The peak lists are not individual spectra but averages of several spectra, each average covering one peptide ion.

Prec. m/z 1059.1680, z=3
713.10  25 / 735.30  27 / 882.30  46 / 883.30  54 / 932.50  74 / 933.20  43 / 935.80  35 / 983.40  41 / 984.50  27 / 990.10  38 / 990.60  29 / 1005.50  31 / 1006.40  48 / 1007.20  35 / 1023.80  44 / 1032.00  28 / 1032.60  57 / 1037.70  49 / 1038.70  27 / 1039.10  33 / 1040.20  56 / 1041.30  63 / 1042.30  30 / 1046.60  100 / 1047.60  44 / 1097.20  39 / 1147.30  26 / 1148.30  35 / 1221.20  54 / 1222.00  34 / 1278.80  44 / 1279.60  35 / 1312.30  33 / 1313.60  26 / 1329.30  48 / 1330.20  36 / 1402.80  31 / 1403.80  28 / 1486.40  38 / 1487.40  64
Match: KHNLYFEEAFDSPADVDLTTFDTPFAGK [90%]
Modifications: none
Molecular formula: C146H207N33O47
Calculated mass: 3174.4822 Da
Explained intensity: 37%
Bond coverage: 8 of 27
Taxon: Rattus norvegicus
Order taken from the database: K1-D15, V16-D17, P24-K28
Peak labels:
| m/z | ion |
|---|---|
| 735.30 | y7 |
| 882.30 | y8 |
| 883.30 | b15++ |
| 932.50 | b7 or b16++ |
| 983.40 | y9 |
| 984.50 | y9 13C |
| 990.10 | b17++ |
| 1046.60 | b18++ |
| 1097.20 | b19++ |
| 1147.30 | b20++ |
| 1221.20 | b21++ |
| 1278.80 | b22++ |
| 1329.30 | b23++ |

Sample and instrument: Origin (species): Rattus norvegicus. The fragments were produced by CID. MS2 resolution: low (0.5 m/z tolerance).